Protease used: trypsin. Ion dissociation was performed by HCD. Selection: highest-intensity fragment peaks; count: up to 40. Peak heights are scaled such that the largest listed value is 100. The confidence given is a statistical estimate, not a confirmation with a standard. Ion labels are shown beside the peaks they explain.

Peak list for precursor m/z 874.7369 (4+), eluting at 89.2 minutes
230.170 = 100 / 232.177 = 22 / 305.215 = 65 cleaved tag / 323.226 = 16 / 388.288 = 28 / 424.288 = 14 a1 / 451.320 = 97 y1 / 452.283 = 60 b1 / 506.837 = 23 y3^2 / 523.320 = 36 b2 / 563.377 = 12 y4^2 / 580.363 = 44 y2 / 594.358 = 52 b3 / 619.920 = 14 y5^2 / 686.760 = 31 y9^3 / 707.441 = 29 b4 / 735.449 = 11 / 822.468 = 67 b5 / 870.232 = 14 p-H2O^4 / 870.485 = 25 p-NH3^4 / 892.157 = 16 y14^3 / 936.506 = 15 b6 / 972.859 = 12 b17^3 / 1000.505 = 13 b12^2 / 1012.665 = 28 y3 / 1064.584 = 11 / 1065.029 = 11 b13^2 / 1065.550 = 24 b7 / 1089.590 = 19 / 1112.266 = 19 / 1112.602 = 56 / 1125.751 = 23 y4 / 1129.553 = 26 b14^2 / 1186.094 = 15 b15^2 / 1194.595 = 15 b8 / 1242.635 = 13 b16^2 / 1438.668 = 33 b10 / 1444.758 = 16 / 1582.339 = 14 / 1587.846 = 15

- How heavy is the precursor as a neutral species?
  Mass (neutral) 3494.918 Da, computed as (m/z − 1.00728) × 4.

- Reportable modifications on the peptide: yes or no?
  Yes, the following: a TMTpro tag on the N-terminus, a TMTpro tag on K11, a TMTpro tag on K17 and a TMTpro tag on K19.

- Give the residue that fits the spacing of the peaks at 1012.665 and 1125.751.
  The gap equals 113.086 and corresponds to leucine or isoleucine (L/I), which has a residue mass of 113.084.

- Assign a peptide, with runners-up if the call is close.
  [TMTpro]-FAALDNEEEDK[TMTpro]EEEIIK[TMTpro]EK[TMTpro] [very strong, 99%]

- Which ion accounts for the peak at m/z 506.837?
  m/z 506.837: y3^2, the last 3 residues (KEK), charge 2+.

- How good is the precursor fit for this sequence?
  The computed m/z is 874.7357; the error is therefore +1.3 ppm.

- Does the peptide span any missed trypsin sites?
  The chain stayed uncut after K11 and K17, which makes 2.

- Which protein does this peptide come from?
  ATP-binding cassette sub-family F member 1 (ABCF1, Q8NE71, Homo sapiens), residues 193 to 211.